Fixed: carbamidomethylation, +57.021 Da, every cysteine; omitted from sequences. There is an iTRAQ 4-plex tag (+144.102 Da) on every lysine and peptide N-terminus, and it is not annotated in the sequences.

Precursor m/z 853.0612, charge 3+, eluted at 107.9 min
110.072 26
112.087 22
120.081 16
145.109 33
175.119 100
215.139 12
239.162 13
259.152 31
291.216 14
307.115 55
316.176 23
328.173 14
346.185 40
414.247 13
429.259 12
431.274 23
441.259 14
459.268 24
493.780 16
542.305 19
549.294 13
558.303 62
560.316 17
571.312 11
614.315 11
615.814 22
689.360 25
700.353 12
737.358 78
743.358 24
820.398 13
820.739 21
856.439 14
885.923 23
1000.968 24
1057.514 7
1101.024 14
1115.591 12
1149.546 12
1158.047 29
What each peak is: y1 +R = 175.119; y4++ +YHR = 316.176; y7++ +LLE = 493.780; y8 +E = 1115.591; y8++ = 558.303; y9++ +D = 615.814; y11++ +NE = 737.358; b1 +N = 259.152; b2 +S = 346.185; b3 +I = 459.268; b4 +T = 560.316; b5 +E = 689.360; y4-NH3 = 614.315; y5-NH3 = 743.358; y6-NH3 = 856.439; y8-H2O++ = 549.294; y14-H3PO4++ = 885.923; y16-H3PO4++ = 1000.968; y17-H3PO4++ = 1057.514; y18-H3PO4++ = 1101.024; b2-H2O = 328.173; b3-H2O = 441.259; b4-H2O = 542.305; a3 = 431.274; p-H3PO4+++ = 820.398; internal IT = 215.139; immonium H = 110.072; immonium R-NH3 = 112.087; whole tag = 145.109; p-H3PO4+++ isotope = 820.739
Potential peptides:
* NSITEIS[Phospho]DNEDELLEYHRR [99%]
PTMs: phosphorylation on S7; Molecular formula: C101[13C]3H166N30[15N]O42P; Backbone bonds with an ion: 11 of 18; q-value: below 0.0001; Protein: Pleckstrin homology-like domain family B member 1 (Phldb1, Q6PDH0); Location: 579-597; Protein's organism: Mus musculus; Measured neutral mass: 2556.162 Da; Residues whose order the peaks leave open: I6-D8, N9-E10, L13-E15, Y16-R18

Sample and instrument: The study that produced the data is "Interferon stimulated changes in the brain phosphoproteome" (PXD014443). Sample from Mus musculus. Conditions of this sample: material: primary astrocytes; extract: singly phosphorylated peptides; fraction: 2. The protease here was trypsin. The measurements were made on Q Exactive.